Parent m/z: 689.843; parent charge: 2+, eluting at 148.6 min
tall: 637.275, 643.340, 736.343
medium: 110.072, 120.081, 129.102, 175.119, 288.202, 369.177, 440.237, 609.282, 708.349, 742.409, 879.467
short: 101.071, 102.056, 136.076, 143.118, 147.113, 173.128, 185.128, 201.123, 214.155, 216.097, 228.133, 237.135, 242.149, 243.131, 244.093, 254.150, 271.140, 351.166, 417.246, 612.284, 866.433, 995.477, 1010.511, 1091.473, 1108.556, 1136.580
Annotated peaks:
* 643.34 = y5
* 637.28 = b6
* 736.34 = b7
* 742.41 = y6
* 288.20 = y2
* 879.47 = y7
* 175.12 = y1
* 609.28 = a6
* 110.07 = imm H
* 369.18 = b4
* 440.24 = y7++
* 708.35 = a7
* 351.17 = b4-H2O
* 1091.47 = b10
* 237.14 = HV internal
* 173.13 = LS-CO internal
* 201.12 = LS internal
* 101.07 = imm Q
* 417.25 = y3
* 243.13 = EL internal
* 102.06 = imm E
* 1010.51 = y8
* 254.15 = a3
Peptide: [Gln->pyro-Glu]-QGLSMHVPEELR
Assignment confidence: confident
Mods: cyclisation to pyroglutamate on the N-terminus | Chemical formula: C59H95N17O19S | Calculated monoisotopic mass: 1377.6711 Da | Share of listed intensity explained: 78% | Bonds covered: 7 of 11 | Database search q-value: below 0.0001

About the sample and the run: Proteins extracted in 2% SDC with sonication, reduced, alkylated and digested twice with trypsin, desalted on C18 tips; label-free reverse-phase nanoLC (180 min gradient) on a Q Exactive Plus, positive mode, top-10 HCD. Experimental condition: organism: Synechococcus; treatment: cyanophage infection. Digestion of the proteins employed trypsin. The technique used to fragment the peptides was HCD.